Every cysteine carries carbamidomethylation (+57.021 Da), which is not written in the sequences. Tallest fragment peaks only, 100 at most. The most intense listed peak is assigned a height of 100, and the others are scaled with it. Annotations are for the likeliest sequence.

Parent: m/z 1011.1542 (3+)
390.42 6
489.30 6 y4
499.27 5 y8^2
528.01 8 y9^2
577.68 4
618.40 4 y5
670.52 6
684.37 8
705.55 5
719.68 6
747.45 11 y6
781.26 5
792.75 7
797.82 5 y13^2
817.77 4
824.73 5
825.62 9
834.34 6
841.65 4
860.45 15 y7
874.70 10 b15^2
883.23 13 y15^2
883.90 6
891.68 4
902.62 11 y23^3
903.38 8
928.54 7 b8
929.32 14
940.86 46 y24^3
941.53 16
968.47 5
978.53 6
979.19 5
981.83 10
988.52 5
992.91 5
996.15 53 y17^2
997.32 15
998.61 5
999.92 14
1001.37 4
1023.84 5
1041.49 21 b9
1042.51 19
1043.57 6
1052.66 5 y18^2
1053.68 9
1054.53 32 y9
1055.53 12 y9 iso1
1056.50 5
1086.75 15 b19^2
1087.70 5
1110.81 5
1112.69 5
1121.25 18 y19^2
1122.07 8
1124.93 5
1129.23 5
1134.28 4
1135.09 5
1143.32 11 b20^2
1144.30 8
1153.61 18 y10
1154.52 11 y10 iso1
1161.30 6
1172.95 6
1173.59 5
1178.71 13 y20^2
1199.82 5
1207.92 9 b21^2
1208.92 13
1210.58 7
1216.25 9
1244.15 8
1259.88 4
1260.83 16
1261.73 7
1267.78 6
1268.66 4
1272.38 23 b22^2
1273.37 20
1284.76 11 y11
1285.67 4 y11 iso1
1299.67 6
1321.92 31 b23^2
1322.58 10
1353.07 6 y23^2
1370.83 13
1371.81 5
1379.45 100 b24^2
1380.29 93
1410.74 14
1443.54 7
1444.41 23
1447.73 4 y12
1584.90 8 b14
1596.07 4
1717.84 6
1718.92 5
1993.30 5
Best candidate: VLNGEYDHIPEVAFYMVGHIEEVDQK
Certainty: 99%
Mods: none | Molecular formula: C137H203N33O43S | Theoretical neutral mass: 3030.4433 Da | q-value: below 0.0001 | Precursor neutral mass: 3030.441 Da

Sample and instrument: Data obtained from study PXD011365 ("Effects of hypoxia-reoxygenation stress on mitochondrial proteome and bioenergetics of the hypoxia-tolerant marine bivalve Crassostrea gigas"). Derived from Magallana gigas. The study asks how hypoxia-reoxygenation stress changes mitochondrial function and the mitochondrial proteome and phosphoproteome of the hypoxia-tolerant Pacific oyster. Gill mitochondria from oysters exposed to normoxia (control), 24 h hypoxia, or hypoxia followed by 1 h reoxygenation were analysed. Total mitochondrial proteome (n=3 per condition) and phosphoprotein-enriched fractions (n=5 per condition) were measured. The proteins underwent trypsin digestion. Fragment masses are of low resolution, good to about 0.5 m/z.